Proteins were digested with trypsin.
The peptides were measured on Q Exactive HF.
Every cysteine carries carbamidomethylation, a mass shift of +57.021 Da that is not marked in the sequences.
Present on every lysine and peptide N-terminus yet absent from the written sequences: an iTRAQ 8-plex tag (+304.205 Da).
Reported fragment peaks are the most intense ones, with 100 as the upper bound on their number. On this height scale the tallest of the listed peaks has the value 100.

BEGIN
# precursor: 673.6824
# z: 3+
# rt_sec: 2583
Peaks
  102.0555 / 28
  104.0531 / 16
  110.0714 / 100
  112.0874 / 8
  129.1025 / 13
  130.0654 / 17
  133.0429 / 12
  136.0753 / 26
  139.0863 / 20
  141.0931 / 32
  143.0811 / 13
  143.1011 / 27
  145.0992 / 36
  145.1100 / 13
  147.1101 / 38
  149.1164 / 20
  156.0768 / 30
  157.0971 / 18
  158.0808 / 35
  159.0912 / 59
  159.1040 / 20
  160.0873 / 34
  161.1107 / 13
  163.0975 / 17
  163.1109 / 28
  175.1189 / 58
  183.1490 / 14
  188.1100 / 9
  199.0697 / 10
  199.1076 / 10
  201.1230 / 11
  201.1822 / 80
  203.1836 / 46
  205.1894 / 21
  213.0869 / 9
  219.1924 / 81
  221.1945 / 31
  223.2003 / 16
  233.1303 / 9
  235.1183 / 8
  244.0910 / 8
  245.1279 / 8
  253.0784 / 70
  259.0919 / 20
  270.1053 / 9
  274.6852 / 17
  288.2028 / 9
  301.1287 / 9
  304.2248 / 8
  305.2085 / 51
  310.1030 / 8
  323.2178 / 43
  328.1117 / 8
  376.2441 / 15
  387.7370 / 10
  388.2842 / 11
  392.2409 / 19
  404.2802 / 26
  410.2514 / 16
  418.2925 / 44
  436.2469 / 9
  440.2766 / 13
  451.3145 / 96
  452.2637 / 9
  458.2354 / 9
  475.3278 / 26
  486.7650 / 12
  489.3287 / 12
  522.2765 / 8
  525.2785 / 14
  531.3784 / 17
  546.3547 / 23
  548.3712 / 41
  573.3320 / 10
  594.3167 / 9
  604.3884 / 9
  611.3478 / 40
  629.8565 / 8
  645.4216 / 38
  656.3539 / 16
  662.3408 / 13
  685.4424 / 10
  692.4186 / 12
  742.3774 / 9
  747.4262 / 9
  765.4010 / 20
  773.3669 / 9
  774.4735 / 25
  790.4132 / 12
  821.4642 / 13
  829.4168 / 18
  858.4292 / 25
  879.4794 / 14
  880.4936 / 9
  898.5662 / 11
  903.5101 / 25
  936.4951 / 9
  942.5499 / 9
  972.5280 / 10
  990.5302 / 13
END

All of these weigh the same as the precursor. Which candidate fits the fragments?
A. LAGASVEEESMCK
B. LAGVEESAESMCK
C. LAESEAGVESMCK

Option B. Matched b and y ions stand at 7 for A, 11 for B and 6 for C.

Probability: 99%
Ion assignments:
imm. E 102.06
imm. M 104.05
imm. C(cam) 133.04
cleaved tag 305.21
b1 418.29
y1 451.31
b2 489.33
b3 546.35
y2-NH3 594.32
y2 611.35
b4 645.42
y3 742.38
b5 774.47
y4 829.42
b6 903.51
b7-H2O 972.53
b7 990.53